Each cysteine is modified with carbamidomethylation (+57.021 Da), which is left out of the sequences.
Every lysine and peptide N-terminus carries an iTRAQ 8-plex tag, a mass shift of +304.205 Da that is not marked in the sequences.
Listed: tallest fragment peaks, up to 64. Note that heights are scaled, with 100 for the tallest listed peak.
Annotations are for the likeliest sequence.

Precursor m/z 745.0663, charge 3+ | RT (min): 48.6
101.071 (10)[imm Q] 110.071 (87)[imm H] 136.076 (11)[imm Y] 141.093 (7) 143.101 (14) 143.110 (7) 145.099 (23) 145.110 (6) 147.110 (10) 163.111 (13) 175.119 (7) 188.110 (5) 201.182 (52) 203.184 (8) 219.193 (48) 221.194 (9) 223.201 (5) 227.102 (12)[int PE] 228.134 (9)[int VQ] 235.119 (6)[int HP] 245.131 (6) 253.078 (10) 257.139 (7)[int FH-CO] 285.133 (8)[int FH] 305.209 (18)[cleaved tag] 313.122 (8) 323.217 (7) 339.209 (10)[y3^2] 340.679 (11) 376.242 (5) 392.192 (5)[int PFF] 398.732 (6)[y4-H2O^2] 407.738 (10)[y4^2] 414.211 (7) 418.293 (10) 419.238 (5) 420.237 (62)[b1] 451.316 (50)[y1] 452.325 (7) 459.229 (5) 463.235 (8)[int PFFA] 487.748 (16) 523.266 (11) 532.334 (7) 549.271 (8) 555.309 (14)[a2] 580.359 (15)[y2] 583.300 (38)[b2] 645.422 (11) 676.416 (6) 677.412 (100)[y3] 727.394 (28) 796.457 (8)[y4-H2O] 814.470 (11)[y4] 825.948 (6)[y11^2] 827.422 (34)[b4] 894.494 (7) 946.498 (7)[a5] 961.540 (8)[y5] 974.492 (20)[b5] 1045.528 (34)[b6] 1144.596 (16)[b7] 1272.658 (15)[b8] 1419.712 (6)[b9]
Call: DYPFFAVQFHPEK
Posterior probability: 0.99
Not ruled out: none found
Mods: only the fixed ones; Formula: C94[13C]14H153N23[15N]2O26; Precursor mass error: -2.6 ppm; Cleavages seen: 11 of 12; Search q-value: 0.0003; From protein: folate gamma-glutamyl hydrolase (C7M84_000243, A0A3R7QWR3); Residues: 374-386; Taxon: Penaeus vannamei; Neutral mass: 2232.177 Da

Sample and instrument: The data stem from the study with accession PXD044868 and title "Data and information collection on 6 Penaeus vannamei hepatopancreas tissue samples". Sample organism: Penaeus vannamei. Recorded for this sample: material: hepatopancreas; treatment: white spot syndrome virus infection; time: 12 h post infection. The proteins were cleaved with trypsin. Instrument of acquisition: Q Exactive HF.